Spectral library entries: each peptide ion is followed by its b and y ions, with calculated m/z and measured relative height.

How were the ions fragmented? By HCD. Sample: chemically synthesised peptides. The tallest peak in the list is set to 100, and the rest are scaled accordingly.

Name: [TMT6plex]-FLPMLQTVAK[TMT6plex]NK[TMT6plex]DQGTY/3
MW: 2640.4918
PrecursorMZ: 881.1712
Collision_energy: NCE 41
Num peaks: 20
182.0812 3 y1
377.2386 100 b1
490.3227 56 b2
587.3754 3 b3
706.4009 1 y8(2+)
718.4160 18 b4
741.9195 2 y9(2+)
791.4537 2 y10(2+)
794.4885 2 b10(2+)
831.5000 8 b5
841.9775 1 y11(2+)
906.0068 1 y12(2+)
940.4937 3 y6
959.5586 3 b6
962.5488 1 y13(2+)
1054.5366 4 y7
1060.6062 2 b7
1076.5955 3 y15(2+)
1411.7946 1 y8
1482.8317 1 y9

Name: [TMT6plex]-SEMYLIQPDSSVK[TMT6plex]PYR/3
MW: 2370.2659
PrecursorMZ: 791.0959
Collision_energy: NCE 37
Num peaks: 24
175.1190 22 y1
317.2022 11 b1
338.1823 1 y2
396.7501 4 y4(2+)
435.2350 24 y3
446.2448 36 b2
489.8003 1 y6(2+)
533.3163 67 y7(2+)
577.2853 61 b3
639.3562 20 y9(2+)
703.3855 5 y10(2+)
740.3486 100 b4
816.4695 3 y12(2+)
853.4327 85 b5
966.5168 23 b6
978.5934 4 y6
1065.6254 17 y7
1094.5753 10 b7
1099.0844 1 b15(2+)
1180.6523 4 y8
1277.7051 31 y9
1306.6550 2 b9
1405.7637 4 y10
1518.8478 2 y11

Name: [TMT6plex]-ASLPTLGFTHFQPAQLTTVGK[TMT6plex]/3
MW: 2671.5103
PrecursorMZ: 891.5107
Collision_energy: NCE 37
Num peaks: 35
301.2073 20 b1
376.2757 52 y1
388.2393 27 b2
433.2972 75 y2
501.3234 57 b3
532.3656 31 y3
572.3504 2 y9(2+)
598.3762 2 b4
627.8558 58 b10(2+)
633.4133 39 y4
699.4238 32 b5
701.3900 35 b11(2+)
734.4610 60 y5
765.4193 57 b12(2+)
778.4434 5 y12(2+)
812.5079 25 b6
813.9457 4 b13(2+)
828.9672 3 y13(2+)
847.5450 31 y6
849.4643 10 b14(2+)
869.5294 52 b7
913.4935 10 b15(2+)
975.6036 19 y7
987.5541 4 y16(2+)
1016.5978 43 b8
1046.6407 15 y8
1086.6044 5 y18(2+)
1117.6455 74 b9
1143.6935 100 y9
1254.7043 21 b10
1271.7521 13 y10
1401.7728 8 b11
1418.8204 12 y11
1529.8314 6 b12
1626.8842 5 b13

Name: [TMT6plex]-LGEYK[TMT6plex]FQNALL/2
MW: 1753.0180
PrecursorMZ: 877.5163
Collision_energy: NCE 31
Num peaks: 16
245.1860 2 y2
343.2543 15 b1
400.2757 3 b2
525.3234 8 b5(2+)
529.3184 10 b3
598.8576 8 b6(2+)
662.8869 21 b7(2+)
692.3817 4 b4
719.9084 49 b8(2+)
755.4269 100 b9(2+)
811.9689 83 b10(2+)
1049.6395 2 b5
1062.6509 2 y7
1225.7142 3 y8
1324.7666 1 b7
1411.7783 4 y10

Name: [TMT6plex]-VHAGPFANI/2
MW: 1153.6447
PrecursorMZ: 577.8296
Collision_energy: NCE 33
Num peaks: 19
132.1019 2 y1
246.1448 15 y2
297.6817 24 b4(2+)
317.1819 3 y3
329.2386 7 b1
346.2081 15 b5(2+)
419.7423 100 b6(2+)
455.2608 86 b7(2+)
464.2504 1 y4
466.2975 26 b2
512.2823 85 b8(2+)
537.3347 21 b3
561.3031 4 y5
594.3561 38 b4
618.3246 2 y6
691.4089 1 b5
838.4773 8 b6
909.5144 10 b7
1023.5573 2 b8

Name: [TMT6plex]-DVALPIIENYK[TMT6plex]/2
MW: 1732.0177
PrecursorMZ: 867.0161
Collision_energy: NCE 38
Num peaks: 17
345.1971 85 b1
376.2757 28 y1
444.2656 63 b2
515.3027 100 b3
539.3391 15 y2
628.3867 37 b4
653.3820 13 y3
725.4395 4 b5
782.4246 9 y4
838.5236 5 b6
895.5087 7 y5
951.6076 2 b7
1008.5927 2 y6
1080.6503 1 b8
1105.6455 16 y7
1218.7295 2 y8
1289.7666 1 y9

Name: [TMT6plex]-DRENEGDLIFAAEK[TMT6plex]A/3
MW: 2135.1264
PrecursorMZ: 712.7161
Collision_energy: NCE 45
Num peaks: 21
251.1528 2 b2(2+)
315.6741 2 b3(2+)
345.1971 4 b1
372.6955 2 b4(2+)
437.2168 4 b5(2+)
447.3128 14 y2
465.7276 4 b6(2+)
501.2982 1 b2
523.2410 100 b7(2+)
576.3555 10 y3
579.7831 12 b8(2+)
636.3251 3 b9(2+)
647.3926 14 y4
709.8593 2 b10(2+)
718.4297 10 y5
845.4177 1 b13(2+)
865.4981 7 y6
873.4264 2 b5
930.4478 2 b6
1045.4747 24 b7
1158.5588 4 b8